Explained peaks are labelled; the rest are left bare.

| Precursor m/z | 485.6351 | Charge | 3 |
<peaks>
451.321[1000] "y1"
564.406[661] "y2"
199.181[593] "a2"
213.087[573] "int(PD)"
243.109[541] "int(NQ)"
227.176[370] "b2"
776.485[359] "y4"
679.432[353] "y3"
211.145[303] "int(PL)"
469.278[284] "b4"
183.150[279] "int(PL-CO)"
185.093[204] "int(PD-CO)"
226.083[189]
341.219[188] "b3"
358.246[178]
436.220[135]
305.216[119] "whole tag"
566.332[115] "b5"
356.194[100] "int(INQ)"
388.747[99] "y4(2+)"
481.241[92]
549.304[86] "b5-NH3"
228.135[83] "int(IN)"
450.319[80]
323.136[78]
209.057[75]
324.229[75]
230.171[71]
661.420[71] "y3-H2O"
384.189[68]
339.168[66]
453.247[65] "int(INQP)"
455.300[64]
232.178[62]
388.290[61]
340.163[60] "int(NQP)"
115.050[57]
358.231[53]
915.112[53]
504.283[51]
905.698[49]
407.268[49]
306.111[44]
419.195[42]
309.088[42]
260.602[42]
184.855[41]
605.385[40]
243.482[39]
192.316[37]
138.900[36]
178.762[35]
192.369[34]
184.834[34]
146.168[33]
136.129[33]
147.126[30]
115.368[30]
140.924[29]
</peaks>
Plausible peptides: {"LINQPLPDLK(+304.21)": "firm, 99%"}
Formula: C61[13C]7H116N14[15N]2O18
Monoisotopic mass: 1453.8829 Da
Error: +0.4 ppm
Intensity explained: 75%
Backbone bonds with an ion: 8 of 9
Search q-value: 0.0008
Protein match: Microtubule-associated protein 2 (Map2, P20357)
Residues: 1663-1672
Observed mass: 1453.883 Da
Order not fixed by the main ion series: none

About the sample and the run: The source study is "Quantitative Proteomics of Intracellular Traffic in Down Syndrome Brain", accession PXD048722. Species: Mus musculus. Sample conditions: strain: Ts65Dn x B6C3F1 offspring; material: cerebral cortex synaptic fraction; extract: Triton-insoluble synaptic fraction. Proteolysis was carried out with trypsin. Tandem mass spectra were obtained on Orbitrap Fusion.